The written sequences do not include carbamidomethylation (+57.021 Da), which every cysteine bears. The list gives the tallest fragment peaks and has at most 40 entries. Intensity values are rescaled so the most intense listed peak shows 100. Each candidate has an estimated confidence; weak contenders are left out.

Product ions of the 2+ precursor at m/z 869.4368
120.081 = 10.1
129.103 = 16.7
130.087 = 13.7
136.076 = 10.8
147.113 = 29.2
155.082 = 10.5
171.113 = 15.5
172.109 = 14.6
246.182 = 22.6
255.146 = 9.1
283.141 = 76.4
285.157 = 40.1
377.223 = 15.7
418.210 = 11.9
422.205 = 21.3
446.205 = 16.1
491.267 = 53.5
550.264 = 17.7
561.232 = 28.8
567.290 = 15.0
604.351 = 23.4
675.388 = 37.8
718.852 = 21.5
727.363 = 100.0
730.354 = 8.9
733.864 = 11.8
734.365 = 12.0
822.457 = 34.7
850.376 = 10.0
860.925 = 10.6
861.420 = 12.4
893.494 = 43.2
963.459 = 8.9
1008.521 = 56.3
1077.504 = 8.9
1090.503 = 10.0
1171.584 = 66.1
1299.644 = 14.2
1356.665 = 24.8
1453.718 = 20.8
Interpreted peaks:
120.081  F immonium
129.103  y1-H2O
130.087  y1-NH3
136.076  Y immonium
147.113  y1
155.082  PG internal
171.113  b2
246.182  y2
283.141  PGQ internal
285.157  b3
377.223  y3
422.205  b5-NH3
446.205  PGQY internal
491.267  y4
550.264  b6-NH3
561.232  PGQYD internal
567.290  b6
604.351  y5
675.388  y6
718.852  y13-NH3 2+
727.363  y13 2+
730.354  b7
822.457  y7
860.925  p-NH3 2+
861.420  p-NH3 2+ 13C
893.494  y8
1008.521  y9
1171.584  y10
1299.644  y11
1356.665  y12
1453.718  y13
Peptide call: LGNPGQYDAFAINMVK
Estimated confidence: 0.99
Alternatives: none
Molecular formula: C78H120N20O23S
Calculated monoisotopic mass: 1736.8556 Da
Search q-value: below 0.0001
Measured neutral mass: 1736.859 Da

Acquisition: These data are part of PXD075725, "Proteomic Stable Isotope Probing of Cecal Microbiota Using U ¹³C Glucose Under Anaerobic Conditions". Sample details: organism: mouse cecal microbiota; treatment: 100% U-13C glucose labelling; medium: deoxygenated M9 medium with 0.3 g/L sodium thioglycolate; setting: anaerobic incubation. Proteolysis: trypsin. Tandem mass spectra were obtained on Orbitrap Fusion Lumos by means of HCD fragmentation.